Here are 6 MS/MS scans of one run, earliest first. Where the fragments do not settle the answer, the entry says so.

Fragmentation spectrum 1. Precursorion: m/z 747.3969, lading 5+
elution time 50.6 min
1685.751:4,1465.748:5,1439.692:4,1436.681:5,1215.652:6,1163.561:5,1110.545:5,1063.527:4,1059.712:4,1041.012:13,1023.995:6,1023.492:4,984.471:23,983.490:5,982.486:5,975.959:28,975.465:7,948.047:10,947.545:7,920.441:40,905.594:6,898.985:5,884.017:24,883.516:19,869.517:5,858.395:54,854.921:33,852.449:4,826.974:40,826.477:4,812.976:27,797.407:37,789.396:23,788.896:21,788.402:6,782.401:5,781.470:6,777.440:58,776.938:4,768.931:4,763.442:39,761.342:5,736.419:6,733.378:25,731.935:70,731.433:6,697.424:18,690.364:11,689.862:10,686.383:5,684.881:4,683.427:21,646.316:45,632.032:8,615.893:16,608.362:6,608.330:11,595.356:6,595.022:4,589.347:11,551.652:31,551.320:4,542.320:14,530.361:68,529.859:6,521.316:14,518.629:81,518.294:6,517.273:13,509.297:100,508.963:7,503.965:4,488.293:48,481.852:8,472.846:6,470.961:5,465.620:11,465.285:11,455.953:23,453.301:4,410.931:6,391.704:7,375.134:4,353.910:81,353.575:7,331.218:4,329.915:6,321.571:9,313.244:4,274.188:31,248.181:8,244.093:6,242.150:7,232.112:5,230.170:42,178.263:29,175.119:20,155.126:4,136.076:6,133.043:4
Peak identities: 175.119 [y1] | 274.188 [y2] | 517.273 [y4] | 646.316 [y5] | 761.342 [y6] | 858.395 [y7] | 1215.652 [y8] | 608.330 [y8^2+] | 689.862 [y9^2+] | 1465.748 [y10] | 733.378 [y10^2+] | 797.407 [y11^2+] | 854.921 [y12^2+] | 920.441 [y13^2+] | 984.471 [y14^2+] | 1041.012 [y15^2+] | 472.846 [b2^2+] | 1059.712 [b3] | 530.361 [b3^2+] | 353.910 [b3^3+] | 615.893 [b5^2+] | 410.931 [b5^3+] | 697.424 [b6^2+] | 465.285 [b6^3+] | 777.440 [b7^2+] | 518.629 [b7^3+] | 826.974 [b8^2+] | 551.652 [b8^3+] | 883.516 [b9^2+] | 589.347 [b9^3+] | 947.545 [b10^2+] | 632.032 [b10^3+] | 788.402 [y11-H2O^2+] | 788.896 [y11-NH3^2+] | 975.465 [y14-H2O^2+] | 975.959 [y14-NH3^2+] | 768.931 [b7-NH3^2+] | 242.150 [int(LQ)] | 244.093 [int(DQ)] | 375.134 [int(QMD)] | 608.362 [int(SYK[+229.1629])] | 736.419 [int(QSYK[+229.1629])] | 133.043 [immonium C(cam)] | 136.076 [immonium Y] | 230.170 [cleaved tag] | 465.620 [b6^3+ isotope] | 690.364 [y9^2+ isotope] | 789.396 [y11-NH3^2+ isotope] | 884.017 [b9^2+ isotope] | 948.047 [b10^2+ isotope]
Best match: [+229.1629]-K[+229.1629]K[+229.1629]N[+0.9840]GNYC[+57.0215]VLQMDQSYK[+229.1629]PDENEVR [99%]

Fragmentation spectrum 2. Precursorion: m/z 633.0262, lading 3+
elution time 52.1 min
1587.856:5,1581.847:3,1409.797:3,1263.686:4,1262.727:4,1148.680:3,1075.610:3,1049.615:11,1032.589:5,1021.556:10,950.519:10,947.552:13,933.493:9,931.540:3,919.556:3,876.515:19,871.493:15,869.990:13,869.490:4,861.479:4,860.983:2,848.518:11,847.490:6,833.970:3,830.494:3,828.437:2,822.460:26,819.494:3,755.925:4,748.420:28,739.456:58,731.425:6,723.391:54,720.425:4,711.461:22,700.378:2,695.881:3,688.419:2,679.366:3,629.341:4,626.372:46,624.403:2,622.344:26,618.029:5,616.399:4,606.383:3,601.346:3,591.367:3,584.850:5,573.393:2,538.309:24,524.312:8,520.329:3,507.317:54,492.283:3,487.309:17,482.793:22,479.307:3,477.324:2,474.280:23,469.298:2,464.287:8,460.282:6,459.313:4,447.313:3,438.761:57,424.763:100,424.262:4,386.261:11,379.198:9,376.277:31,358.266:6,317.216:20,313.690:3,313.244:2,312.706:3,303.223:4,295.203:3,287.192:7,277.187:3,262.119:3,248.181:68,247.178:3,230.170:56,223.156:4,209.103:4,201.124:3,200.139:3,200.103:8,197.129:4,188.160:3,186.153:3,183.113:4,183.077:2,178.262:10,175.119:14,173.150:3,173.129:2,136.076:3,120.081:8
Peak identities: 376.277 [y1] | 507.317 [y2] | 622.344 [y3] | 723.391 [y4] | 822.460 [y5] | 950.519 [y6] | 1021.556 [y7] | 626.372 [b4] | 739.456 [b5] | 876.515 [b6] | 438.761 [b6^2+] | 947.552 [b7] | 474.280 [b7^2+] | 1075.610 [b8] | 538.309 [b8^2+] | 695.881 [b11^2+] | 358.266 [y1-H2O] | 933.493 [y6-NH3] | 711.461 [a5] | 848.518 [a6] | 919.556 [a7] | 173.129 [int(VT-CO)] | 183.113 [int(VT-H2O)] | 200.103 [int(AQ)] | 201.124 [int(VT)] | 209.103 [int(HA)] | 230.170 [cleaved tag]
Best match: [+229.1629]-Q[-17.0265]IATLHAQVTDMK[+229.1629] [70%]

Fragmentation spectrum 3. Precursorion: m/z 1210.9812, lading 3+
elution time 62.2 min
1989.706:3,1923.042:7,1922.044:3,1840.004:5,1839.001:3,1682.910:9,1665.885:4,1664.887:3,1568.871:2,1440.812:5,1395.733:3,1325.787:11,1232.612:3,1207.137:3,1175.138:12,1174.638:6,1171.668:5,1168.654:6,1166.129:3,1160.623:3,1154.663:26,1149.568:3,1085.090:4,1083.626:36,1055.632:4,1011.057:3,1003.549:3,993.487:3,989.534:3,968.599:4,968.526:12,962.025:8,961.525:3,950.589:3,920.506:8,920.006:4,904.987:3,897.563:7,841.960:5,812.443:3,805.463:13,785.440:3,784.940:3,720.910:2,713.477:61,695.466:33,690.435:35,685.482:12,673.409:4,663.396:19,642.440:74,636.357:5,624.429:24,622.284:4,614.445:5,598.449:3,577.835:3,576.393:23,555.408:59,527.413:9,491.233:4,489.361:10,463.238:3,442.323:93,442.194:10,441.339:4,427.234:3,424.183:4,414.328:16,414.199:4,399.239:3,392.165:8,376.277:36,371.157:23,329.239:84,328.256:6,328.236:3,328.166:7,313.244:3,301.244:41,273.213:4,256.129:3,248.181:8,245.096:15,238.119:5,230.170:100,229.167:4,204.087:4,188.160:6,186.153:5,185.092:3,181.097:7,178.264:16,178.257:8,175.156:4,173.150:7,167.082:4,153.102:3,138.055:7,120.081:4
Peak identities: 376.277 [y1] | 489.361 [y2] | 576.393 [y3] | 690.435 [y4] | 805.463 [y5] | 968.526 [y6] | 1325.787 [y7] | 663.396 [y7^2+] | 1440.812 [y8] | 720.910 [y8^2+] | 1568.871 [y9] | 784.940 [y9^2+] | 1682.910 [y10] | 841.960 [y10^2+] | 329.239 [b1] | 442.323 [b2] | 555.408 [b3] | 642.440 [b4] | 713.477 [b5] | 897.563 [b7] | 968.599 [b8] | 1083.626 [b9] | 1154.663 [b10] | 673.409 [y4-NH3] | 1665.885 [y10-NH3] | 624.429 [b4-H2O] | 695.466 [b5-H2O] | 950.589 [b8-H2O] | 301.244 [a1] | 414.328 [a2] | 527.413 [a3] | 614.445 [a4] | 685.482 [a5] | 1055.632 [a9] | 167.082 [int(PS-H2O)] | 185.092 [int(PS)] | 238.119 [int(SAP-H2O)] | 256.129 [int(SAP)] | 371.157 [int(PSAD)] | 442.194 [int(PSADA)] | 636.357 [int(DK[+229.1629]Y)] | 120.081 [immonium F] | 230.170 [cleaved tag] | 785.440 [y9^2+ isotope]
Best match: [+229.1629]-VIISAPSADAPMFVMGMNQDK[+229.1629]YDNSLK[+229.1629] isolated at M+1 [90%]

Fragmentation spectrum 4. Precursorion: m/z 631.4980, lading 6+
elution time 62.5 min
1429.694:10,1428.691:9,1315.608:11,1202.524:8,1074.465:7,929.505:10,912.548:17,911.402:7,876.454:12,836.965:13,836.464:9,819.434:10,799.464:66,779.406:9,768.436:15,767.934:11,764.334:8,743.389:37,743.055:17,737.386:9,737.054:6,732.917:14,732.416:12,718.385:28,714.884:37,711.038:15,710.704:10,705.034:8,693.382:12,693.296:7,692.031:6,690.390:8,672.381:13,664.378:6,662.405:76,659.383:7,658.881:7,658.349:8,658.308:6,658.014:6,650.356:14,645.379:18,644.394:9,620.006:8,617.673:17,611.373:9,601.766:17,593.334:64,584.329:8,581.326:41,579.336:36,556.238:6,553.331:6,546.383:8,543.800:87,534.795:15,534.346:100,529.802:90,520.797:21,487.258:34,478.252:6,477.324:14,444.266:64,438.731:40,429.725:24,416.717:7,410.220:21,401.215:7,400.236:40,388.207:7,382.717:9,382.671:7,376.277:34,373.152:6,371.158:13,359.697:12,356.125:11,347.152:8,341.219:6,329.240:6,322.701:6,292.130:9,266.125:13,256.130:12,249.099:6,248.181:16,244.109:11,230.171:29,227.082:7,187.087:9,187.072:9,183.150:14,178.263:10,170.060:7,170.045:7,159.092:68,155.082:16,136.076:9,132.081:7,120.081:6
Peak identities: 376.277 [y1] | 477.324 [y2] | 534.346 [y3] | 662.405 [y4] | 799.464 [y5] | 400.236 [y5^2+] | 912.548 [y6] | 658.881 [y9^2+] | 732.416 [y10^2+] | 767.934 [y11^2+] | 836.464 [y12^2+] | 658.014 [y15^3+] | 710.704 [y17^3+] | 743.055 [y18^3+] | 329.240 [b1] | 444.266 [b2] | 581.326 [b3] | 718.385 [b4] | 359.697 [b4^2+] | 819.434 [b5] | 410.220 [b5^2+] | 876.454 [b6] | 438.731 [b6^2+] | 487.258 [b7^2+] | 543.800 [b8^2+] | 593.334 [b9^2+] | 714.884 [b11^2+] | 779.406 [b12^2+] | 644.394 [y4-H2O] | 645.379 [y4-NH3] | 322.701 [y4-H2O^2+] | 401.215 [b5-H2O^2+] | 429.725 [b6-H2O^2+] | 478.252 [b7-H2O^2+] | 534.795 [b8-H2O^2+] | 584.329 [b9-H2O^2+] | 553.331 [a3] | 690.390 [a4] | 155.082 [int(GP)] | 187.072 [int(GE)] | 244.109 [int(WG)] | 256.130 [int(TGP)] | 266.125 [int(QH)] | 292.130 [int(YQ)] | 371.158 [int(PGTN[+0.9840])] | 373.152 [int(WGE)] | 556.238 [int(PGTN[+0.9840]GQ)] | 120.081 [immonium F] | 136.076 [immonium Y] | 159.092 [immonium W] | 230.171 [cleaved tag] | 658.349 [y15^3+ isotope] | 659.383 [y9^2+ isotope] | 711.038 [y17^3+ isotope] | 732.917 [y10^2+ isotope] | 743.389 [y18^3+ isotope] | 768.436 [y11^2+ isotope] | 836.965 [y12^2+ isotope]
Best match: [+229.1629]-VDHHTGPIVWGEPGTN[+0.9840]GQHAFYQLIHQGTK[+229.1629] [90%]; alternatively [+229.1629]-VDHHTGPIVWGEPGTNGQHAFYQLIHQGTK[+229.1629] isolated at M+1 [5%]

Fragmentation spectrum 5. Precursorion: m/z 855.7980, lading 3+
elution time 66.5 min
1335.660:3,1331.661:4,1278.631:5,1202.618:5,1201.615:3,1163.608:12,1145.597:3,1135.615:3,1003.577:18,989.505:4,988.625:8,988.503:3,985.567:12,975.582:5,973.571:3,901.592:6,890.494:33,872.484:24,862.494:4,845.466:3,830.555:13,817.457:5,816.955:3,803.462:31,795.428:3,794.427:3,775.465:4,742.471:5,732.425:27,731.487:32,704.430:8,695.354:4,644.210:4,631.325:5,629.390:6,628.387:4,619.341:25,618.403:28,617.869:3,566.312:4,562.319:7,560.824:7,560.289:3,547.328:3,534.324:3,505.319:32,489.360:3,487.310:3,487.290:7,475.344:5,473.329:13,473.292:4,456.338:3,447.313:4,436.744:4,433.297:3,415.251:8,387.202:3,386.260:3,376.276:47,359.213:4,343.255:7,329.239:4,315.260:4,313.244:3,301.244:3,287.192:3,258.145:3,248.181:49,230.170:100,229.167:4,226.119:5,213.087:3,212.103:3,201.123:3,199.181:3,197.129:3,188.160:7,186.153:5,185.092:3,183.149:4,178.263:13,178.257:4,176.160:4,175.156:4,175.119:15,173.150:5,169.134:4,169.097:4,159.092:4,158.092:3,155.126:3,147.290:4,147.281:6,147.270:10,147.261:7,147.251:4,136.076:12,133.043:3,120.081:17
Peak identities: 376.276 [y1] | 505.319 [y2] | 618.403 [y3] | 731.487 [y4] | 830.555 [y5] | 901.592 [y6] | 988.625 [y7] | 287.192 [b1] | 415.251 [b2] | 562.319 [b3] | 619.341 [b4] | 732.425 [b5] | 803.462 [b6] | 890.494 [b7] | 1003.577 [b8] | 1163.608 [b9] | 1278.631 [b10] | 1335.660 [b11] | 487.310 [y2-H2O] | 872.484 [b7-H2O] | 985.567 [b8-H2O] | 1145.597 [b9-H2O] | 534.324 [a3] | 704.430 [a5] | 775.465 [a6] | 862.494 [a7] | 975.582 [a8] | 1135.615 [a9] | 201.123 [int(SI)] | 258.145 [int(SAV)] | 120.081 [immonium F] | 133.043 [immonium C(cam)] | 230.170 [cleaved tag]
Best match: [+229.1629]-GQFGLASIC[+57.0215]N[+0.9840]GGGGASAVLIEK[+229.1629] [90%]

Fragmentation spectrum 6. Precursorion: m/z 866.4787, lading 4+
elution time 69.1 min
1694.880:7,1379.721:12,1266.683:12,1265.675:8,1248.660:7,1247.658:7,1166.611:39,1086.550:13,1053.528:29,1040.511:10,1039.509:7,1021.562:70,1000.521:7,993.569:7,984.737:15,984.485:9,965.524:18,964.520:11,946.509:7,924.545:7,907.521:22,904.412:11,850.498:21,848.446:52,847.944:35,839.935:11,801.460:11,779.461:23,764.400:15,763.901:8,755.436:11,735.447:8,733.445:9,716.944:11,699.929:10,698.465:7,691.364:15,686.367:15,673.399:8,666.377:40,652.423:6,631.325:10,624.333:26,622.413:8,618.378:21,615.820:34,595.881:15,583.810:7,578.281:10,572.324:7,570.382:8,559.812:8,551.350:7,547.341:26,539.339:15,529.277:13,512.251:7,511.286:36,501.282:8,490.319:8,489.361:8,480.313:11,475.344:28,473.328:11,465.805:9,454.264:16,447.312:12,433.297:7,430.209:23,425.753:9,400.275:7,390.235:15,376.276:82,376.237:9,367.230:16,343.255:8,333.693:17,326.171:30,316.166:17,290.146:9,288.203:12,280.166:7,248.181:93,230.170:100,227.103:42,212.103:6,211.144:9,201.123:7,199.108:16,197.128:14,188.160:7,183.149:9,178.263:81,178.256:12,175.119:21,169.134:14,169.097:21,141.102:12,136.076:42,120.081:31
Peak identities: 376.276 [y1] | 490.319 [y2] | 547.341 [y3] | 618.378 [y4] | 755.436 [y5] | 1053.528 [y9] | 1166.611 [y10] | 583.810 [y10^2+] | 1265.675 [y11] | 1379.721 [y12] | 763.901 [y13^2+] | 1694.880 [y15] | 847.944 [y15^2+] | 367.230 [b1] | 480.313 [b2] | 551.350 [b3] | 666.377 [b4] | 333.693 [b4^2+] | 779.461 [b5] | 390.235 [b5^2+] | 850.498 [b6] | 425.753 [b6^2+] | 907.521 [b7] | 454.264 [b7^2+] | 1021.562 [b8] | 511.286 [b8^2+] | 559.812 [b9^2+] | 1247.658 [b10] | 624.333 [b10^2+] | 1248.660 [y11-NH3] | 615.820 [b10-NH3^2+] | 993.569 [a8] | 316.166 [int(PAF)] | 326.171 [int(PEV)] | 430.209 [int(PAFN)] | 529.277 [int(PAFNV)] | 120.081 [immonium F] | 230.170 [cleaved tag] | 848.446 [y15^2+ isotope] | 1266.683 [y11 isotope]
Best match: [+229.1629]-HIADLAGNPEVILPVPAFNVIN[-17.0265]GGSHAGNK[+229.1629] [70%]

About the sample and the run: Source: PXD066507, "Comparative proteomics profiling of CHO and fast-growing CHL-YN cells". This one is from Cricetulus griseus. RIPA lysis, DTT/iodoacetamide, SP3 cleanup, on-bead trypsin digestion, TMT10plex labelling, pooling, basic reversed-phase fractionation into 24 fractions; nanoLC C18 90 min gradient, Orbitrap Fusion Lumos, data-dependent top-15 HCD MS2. Sample conditions: tmt channels: CHO-K1-IgG cells, CHL-YN-IgG cells, lung tissue (triplicates); fraction: 12. Enzymatic digestion was performed using trypsin. Fragmentation: HCD; instrument: Orbitrap Fusion Lumos.